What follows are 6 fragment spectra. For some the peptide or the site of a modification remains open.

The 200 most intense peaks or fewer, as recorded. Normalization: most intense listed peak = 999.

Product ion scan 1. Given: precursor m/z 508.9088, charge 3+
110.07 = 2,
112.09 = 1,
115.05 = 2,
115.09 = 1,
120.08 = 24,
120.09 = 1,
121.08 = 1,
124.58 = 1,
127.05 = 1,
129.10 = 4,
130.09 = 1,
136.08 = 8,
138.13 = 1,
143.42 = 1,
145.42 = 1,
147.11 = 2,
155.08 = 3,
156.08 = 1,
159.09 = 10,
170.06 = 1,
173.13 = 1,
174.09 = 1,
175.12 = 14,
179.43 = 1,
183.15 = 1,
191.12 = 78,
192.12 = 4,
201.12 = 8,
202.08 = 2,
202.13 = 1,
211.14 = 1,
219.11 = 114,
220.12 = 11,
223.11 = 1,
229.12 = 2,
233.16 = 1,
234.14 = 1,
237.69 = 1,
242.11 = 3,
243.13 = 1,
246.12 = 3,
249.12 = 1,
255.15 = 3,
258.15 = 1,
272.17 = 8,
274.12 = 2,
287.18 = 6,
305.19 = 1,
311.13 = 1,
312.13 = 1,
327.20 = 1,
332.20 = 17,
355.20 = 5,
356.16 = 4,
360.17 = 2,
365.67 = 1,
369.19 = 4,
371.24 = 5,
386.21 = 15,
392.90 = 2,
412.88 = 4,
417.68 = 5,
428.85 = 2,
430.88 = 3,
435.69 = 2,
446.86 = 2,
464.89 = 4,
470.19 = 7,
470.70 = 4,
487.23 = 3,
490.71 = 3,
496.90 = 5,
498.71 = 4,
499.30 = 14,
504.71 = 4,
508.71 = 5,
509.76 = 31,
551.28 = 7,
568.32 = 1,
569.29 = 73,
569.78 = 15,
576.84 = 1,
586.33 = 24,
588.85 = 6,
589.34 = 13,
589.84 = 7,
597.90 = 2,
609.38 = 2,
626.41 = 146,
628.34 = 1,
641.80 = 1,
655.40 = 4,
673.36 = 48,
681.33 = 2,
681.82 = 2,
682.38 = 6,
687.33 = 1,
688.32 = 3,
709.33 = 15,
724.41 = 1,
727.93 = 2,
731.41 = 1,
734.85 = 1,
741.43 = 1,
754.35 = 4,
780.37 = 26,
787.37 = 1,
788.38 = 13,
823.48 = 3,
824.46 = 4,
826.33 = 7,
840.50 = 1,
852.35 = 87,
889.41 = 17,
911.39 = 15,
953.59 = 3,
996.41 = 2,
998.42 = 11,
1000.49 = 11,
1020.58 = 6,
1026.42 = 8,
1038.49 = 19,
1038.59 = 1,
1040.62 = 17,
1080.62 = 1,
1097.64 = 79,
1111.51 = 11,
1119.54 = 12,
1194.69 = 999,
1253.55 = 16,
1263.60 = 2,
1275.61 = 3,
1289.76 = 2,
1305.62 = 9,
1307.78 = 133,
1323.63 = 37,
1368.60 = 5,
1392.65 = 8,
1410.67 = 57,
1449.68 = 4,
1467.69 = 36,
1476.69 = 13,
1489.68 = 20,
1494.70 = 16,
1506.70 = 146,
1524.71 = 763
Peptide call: GGSWVVIDSSINPR plus a calcium ion in place of two protons (+37.947 Da), site not determined (tentative, 40%); alternatively anything else (tentative, 60%)
Measured neutral mass: 1523.705 Da
Ion assignments: 112.09 imm. R-NH3, 115.05 b2, 159.09 imm. W, 174.09 a3, 175.12 y1, 202.08 b3, 255.15 y2-NH3, 272.17 y2, 369.19 y3-NH3, 386.21 y3, 487.23 b5, 499.30 y4, 568.32 y5-H2O, 586.33 y5, 673.36 y6, 826.33 y7, 852.35 b8, 998.42 a10, 1026.42 b10, 1038.49 y9, 1119.54 y10-H2O, 1253.55 b12, 1305.62 y11-H2O, 1323.63 y11, 1392.65 y12-H2O, 1410.67 y12, 1449.68 y13-H2O, 1467.69 y13, 1524.71 parent

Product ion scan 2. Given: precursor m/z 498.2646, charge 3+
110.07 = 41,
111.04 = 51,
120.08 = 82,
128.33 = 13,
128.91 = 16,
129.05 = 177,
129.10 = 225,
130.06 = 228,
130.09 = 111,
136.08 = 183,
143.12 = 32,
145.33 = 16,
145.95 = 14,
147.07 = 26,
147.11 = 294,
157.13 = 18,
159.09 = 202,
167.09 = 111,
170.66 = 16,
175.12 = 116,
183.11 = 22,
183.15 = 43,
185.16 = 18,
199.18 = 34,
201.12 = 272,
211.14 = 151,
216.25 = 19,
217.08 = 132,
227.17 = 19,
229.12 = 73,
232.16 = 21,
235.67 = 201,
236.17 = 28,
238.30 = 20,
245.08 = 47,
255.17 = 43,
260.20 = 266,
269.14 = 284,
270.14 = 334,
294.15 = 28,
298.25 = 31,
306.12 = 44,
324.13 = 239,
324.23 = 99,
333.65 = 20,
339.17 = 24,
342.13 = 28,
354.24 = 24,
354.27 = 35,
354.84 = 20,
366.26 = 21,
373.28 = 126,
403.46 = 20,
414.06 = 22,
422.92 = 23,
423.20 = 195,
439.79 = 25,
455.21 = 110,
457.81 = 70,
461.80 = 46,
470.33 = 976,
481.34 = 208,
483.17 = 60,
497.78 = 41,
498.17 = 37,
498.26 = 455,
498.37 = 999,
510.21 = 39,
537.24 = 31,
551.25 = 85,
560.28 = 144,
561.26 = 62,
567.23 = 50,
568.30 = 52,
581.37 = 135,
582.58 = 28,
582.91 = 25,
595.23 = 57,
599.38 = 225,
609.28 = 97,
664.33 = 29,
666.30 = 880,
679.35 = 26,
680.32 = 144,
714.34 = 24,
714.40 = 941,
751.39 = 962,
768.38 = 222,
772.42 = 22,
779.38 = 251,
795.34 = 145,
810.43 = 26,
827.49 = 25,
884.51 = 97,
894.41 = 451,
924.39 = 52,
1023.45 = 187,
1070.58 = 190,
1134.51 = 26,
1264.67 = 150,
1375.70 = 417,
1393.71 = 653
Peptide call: VEH(cam)WGLDEPLLK (leaning, 80%); alternatively (cam)-VEHWGLDEPLLK (doubtful, 10%)
Measured neutral mass: 1491.772 Da
Ion assignments, taking the likeliest candidate: 110.07 imm. H, 129.10 y1-H2O, 130.09 y1-NH3, 147.11 y1, 159.09 imm. W, 183.15 int PL-CO, 199.18 int LL-CO, 201.12 a2, 211.14 int PL, 217.08 int DE-CO, 227.17 int LL, 229.12 b2, 235.67 y4 2+, 236.17 y4 2+ M+1, 245.08 int DE, 260.20 y2, 306.12 int EH(cam)-H2O, 324.13 int EH(cam), 324.23 int PLL, 333.65 b5 2+, 342.13 int DEP, 373.28 y3, 423.20 b3, 455.21 int LDEP, 470.33 y4, 510.21 int EH(cam)W, 567.23 int EH(cam)WG, 581.37 y5-H2O, 599.38 y5, 609.28 b4, 666.30 b5, 714.40 y6, 751.39 a6, 779.38 b6, 827.49 y7, 884.51 y8, 894.41 b7, 1023.45 b8, 1070.58 y9, 1264.67 y10, 1375.70 y11-H2O, 1393.71 y11

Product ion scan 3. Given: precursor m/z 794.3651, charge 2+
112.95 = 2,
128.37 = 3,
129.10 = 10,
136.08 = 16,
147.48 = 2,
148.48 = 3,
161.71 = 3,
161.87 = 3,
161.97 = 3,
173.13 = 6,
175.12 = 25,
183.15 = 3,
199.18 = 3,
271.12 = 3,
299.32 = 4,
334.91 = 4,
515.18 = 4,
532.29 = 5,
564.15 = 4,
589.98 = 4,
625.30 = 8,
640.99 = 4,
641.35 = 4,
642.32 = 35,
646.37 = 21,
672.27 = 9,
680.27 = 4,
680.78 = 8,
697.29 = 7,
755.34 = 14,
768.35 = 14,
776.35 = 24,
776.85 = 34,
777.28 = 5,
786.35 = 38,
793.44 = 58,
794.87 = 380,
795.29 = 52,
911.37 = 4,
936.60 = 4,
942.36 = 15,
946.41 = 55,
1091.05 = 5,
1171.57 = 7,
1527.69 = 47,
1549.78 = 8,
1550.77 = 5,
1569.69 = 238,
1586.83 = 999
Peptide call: KVNNADDFPNLFR with a calcium ion in place of two protons (+37.947 Da) (unlocalised) (tentative, 40%); alternatively anything else (tentative, 60%)
Measured neutral mass: 1586.716 Da
Ion assignments: 175.12 y1, 532.29 y4-NH3, 625.30 b6-NH3, 642.32 b6, 646.37 y5, 672.27 y11-NH3 2+, 680.78 y11 2+, 777.28 b7-H2O, 942.36 b8, 946.41 y7

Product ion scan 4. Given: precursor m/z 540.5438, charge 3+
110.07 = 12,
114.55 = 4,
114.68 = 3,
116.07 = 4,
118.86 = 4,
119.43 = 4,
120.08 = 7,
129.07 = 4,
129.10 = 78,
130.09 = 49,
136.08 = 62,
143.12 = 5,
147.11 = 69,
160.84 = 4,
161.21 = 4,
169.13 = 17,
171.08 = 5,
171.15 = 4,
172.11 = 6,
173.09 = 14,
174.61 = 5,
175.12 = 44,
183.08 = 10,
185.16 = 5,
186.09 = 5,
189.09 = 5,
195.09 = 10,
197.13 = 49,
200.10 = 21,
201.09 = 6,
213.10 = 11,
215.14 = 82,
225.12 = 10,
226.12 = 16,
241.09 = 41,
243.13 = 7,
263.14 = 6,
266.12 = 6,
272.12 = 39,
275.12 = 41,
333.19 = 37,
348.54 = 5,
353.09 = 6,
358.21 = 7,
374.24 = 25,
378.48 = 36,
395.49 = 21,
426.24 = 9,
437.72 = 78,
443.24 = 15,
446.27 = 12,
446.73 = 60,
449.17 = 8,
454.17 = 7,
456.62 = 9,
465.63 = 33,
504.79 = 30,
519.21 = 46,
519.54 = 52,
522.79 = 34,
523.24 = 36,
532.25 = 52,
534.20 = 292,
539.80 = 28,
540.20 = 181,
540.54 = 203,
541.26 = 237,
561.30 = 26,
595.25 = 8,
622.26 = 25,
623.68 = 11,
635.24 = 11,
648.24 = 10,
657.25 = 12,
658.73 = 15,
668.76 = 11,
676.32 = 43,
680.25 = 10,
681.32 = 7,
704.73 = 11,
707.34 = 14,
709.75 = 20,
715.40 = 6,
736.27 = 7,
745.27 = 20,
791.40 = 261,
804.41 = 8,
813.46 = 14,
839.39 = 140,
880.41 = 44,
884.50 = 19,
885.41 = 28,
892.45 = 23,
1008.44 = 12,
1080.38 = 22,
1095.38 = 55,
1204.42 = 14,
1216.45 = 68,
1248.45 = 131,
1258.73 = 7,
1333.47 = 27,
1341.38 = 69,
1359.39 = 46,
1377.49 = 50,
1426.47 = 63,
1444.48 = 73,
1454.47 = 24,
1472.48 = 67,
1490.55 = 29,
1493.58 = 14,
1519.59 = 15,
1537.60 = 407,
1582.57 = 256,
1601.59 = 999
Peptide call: ELEDATETADAM(ox)NR, carrying a calcium ion in place of two protons (+37.947 Da) at an undetermined site (tentative, 40%); alternatively anything else (tentative, 60%)
Measured neutral mass: 1618.610 Da
Ion assignments: 175.12 y1, 215.14 a2, 225.12 b2-H2O, 243.13 b2, 443.24 y4-CH4SO, 519.21 parent-CH4SO 3+, 519.54 parent-CH4SO 3+ M+1, 622.26 y5, 680.25 y12-H2O 2+, 1095.38 b10-H2O, 1248.45 y11, 1377.49 y12

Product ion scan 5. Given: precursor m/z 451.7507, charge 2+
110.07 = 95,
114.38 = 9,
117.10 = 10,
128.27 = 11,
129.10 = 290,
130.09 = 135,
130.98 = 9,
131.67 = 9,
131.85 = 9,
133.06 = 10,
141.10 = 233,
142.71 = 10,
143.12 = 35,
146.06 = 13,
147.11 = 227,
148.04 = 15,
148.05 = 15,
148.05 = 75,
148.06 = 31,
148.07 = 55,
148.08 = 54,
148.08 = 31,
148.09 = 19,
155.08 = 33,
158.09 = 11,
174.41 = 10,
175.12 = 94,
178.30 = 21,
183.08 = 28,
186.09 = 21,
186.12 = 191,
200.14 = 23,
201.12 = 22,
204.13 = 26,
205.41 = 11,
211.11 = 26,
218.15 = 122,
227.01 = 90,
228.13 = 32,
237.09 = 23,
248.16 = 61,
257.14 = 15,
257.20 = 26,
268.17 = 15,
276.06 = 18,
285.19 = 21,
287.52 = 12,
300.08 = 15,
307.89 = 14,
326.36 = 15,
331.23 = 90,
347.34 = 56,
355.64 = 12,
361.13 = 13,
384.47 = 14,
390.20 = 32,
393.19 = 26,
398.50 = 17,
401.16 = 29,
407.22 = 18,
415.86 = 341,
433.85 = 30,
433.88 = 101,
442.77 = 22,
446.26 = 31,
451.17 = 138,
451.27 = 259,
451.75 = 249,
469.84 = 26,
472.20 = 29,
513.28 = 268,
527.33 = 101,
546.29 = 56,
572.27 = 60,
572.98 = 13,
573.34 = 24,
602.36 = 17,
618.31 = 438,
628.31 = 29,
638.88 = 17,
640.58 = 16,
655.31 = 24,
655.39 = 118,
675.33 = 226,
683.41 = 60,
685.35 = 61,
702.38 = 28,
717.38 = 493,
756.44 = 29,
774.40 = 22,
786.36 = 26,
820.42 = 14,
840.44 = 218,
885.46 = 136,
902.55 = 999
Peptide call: (cam)-KVGDDIAK (tentative, 45%); alternatively K(cam)VGDDIAK (doubtful, 30%); alternatively anything else (doubtful, 25%)
Measured neutral mass: 901.487 Da
Ion assignments, taking the likeliest candidate: 129.10 y1-H2O, 130.09 y1-NH3, 147.11 y1, 186.12 b1, 200.14 y2-H2O, 201.12 y2-NH3, 218.15 y2, 257.20 a2, 268.17 b2-NH3, 285.19 b2, 331.23 y3, 401.16 int GDDI, 446.26 y4, 451.75 parent 2+, 572.27 b5, 618.31 y6, 685.35 b6, 717.38 y7

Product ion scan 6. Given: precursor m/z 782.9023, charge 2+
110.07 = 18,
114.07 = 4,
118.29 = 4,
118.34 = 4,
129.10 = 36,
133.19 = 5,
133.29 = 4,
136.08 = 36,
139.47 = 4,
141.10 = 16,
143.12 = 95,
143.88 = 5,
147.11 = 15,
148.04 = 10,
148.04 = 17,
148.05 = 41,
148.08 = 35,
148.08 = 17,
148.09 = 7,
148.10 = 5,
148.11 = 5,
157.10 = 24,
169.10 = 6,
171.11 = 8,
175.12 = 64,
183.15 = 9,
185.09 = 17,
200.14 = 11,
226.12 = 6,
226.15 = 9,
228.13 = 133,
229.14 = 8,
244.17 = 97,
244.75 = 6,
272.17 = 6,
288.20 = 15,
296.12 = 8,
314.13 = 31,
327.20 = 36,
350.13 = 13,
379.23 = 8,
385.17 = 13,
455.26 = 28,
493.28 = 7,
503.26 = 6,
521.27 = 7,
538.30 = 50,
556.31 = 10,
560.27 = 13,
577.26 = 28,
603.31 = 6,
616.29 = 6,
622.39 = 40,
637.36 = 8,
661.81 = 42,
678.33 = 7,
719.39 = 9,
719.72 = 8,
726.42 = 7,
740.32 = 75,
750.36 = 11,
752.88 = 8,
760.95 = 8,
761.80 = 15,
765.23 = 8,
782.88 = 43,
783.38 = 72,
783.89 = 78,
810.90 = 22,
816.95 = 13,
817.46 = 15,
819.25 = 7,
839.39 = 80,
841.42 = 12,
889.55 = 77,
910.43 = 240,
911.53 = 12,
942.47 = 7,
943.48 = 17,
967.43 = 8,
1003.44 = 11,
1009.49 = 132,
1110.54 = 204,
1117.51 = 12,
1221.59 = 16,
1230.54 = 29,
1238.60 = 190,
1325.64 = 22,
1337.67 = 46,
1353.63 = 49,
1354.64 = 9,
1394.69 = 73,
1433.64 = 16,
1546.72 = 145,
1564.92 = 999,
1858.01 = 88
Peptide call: (cam)-LGVQTVAVYSEADR (fairly confident, 85%); alternatively anything else (doubtful, 15%)
Mods: carbamidomethylation on the N-terminus | Mass error: +0.5 ppm | Share of listed intensity explained: 40% | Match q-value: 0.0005 | Source protein: Methylcrotonoyl-CoA carboxylase subunit alpha, mitochondrial (MCCC1, Q96RQ3) | Protein positions: 71-84 | Protein's organism: Homo sapiens | Measured neutral mass: 1563.790 Da
Ion assignments: 129.10 int GV-CO, 136.08 imm. Y, 143.12 a1, 157.10 int GV, 171.11 b1, 175.12 y1, 200.14 a2, 228.13 b2, 229.14 b2 M+1, 327.20 b3, 455.26 b4, 538.30 b5-H2O, 556.31 b5, 577.26 y5, 637.36 b6-H2O, 726.42 b7, 740.32 y6, 839.39 y7, 910.43 y8, 1009.49 y9, 1110.54 y10, 1238.60 y11, 1337.67 y12, 1394.69 y13

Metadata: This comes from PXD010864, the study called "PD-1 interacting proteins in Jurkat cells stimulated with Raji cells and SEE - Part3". Taxon: Homo sapiens. Protease for the digest: trypsin. Data were collected on Orbitrap Fusion Lumos. Charge deconvolution was applied to those fragments whose charge was readable.